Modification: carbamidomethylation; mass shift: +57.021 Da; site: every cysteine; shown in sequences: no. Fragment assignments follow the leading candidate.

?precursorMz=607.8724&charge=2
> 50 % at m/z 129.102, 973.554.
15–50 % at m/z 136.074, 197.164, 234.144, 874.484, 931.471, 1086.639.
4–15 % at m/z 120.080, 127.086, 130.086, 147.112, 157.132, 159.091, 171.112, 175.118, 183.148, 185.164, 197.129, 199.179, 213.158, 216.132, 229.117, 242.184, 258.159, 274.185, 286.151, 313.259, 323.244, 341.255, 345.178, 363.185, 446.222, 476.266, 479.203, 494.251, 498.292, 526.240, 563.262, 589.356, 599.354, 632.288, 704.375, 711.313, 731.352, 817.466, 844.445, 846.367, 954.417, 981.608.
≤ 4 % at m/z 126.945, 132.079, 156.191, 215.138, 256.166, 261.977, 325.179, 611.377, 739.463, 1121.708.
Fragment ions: 129.102 y1-H2O | 130.086 y1-NH3 | 147.112 y1 | 216.132 y2-H2O | 234.144 y2 | 242.184 b2 | 313.259 a3 | 323.244 b3-H2O | 341.255 b3 | 345.178 y3-H2O | 363.185 y3 | 476.266 y4 | 589.356 y5 | 599.354 parent-NH3++ | 704.375 y6 | 739.463 b7 | 817.466 y7 | 874.484 y8 | 973.554 y9 | 981.608 b9 | 1086.639 y10
Candidates:
1. KIVGIDLIESK (99%)
Modifications: none; Chemical formula: C55H99N13O17; Calculated monoisotopic mass: 1213.7282 Da; Precursor error: +1.7 ppm; Cleavages seen: 10 of 10; Species: Caenorhabditis elegans; Measured neutral mass: 1213.730 Da

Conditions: The sample under study is from Caenorhabditis elegans. Experimental condition: material: embryos; treatment: heat stress (26 °C); extract: GFP-Trap immunoprecipitation. Cleavage enzyme: trypsin. Measured on Orbitrap Exploris 480 (HCD).